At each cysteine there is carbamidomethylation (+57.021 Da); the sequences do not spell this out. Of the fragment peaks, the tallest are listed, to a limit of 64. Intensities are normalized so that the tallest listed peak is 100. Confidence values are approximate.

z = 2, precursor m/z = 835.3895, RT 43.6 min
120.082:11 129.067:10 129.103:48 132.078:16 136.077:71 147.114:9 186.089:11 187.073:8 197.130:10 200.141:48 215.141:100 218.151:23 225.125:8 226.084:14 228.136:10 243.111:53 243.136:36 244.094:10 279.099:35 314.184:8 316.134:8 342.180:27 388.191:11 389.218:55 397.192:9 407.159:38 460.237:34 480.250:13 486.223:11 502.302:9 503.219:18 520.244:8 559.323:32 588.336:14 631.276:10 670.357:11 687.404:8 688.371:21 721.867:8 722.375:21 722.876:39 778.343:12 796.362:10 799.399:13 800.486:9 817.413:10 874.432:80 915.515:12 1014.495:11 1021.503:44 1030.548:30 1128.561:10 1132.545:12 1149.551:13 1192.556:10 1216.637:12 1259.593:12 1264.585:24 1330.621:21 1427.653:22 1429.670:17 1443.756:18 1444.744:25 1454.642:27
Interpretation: EIYDQFGEEGLKGGAG
Chance of being right: 0.99
Elemental formula: C73H108N18O27; Calculated monoisotopic mass: 1668.7631 Da; Precursor error: +0.8 ppm; Backbone bonds with an ion: 9 of 15; Species: Homo sapiens
Peak labels: 389.218 [y5], 502.302 [y6], 559.323 [y7], 688.371 [y8], 817.413 [y9], 874.432 [y10], 1021.503 [y11], 1264.585 [y13], 1427.653 [y14], 243.136 [b2], 796.362 [b6], 129.067 [y2-H2O], 186.089 [y3-H2O], 243.111 [y4-H2O], 670.357 [y8-H2O], 799.399 [y9-H2O], 1132.545 [y12-NH3], 225.125 [b2-H2O], 388.191 [b3-H2O], 503.219 [b4-H2O], 631.276 [b5-H2O], 778.343 [b6-H2O], 215.141 [a2], 187.073 [internal-GE], 244.094 [internal-DQ], 279.099 [internal-YD], 314.184 [internal-KGGA], 407.159 [internal-YDQ], 520.244 [internal-IYDQ], 120.082 [imm(F)], 136.077 [imm(Y)]

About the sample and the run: The analysed material came from Homo sapiens. Fragmentation = HCD.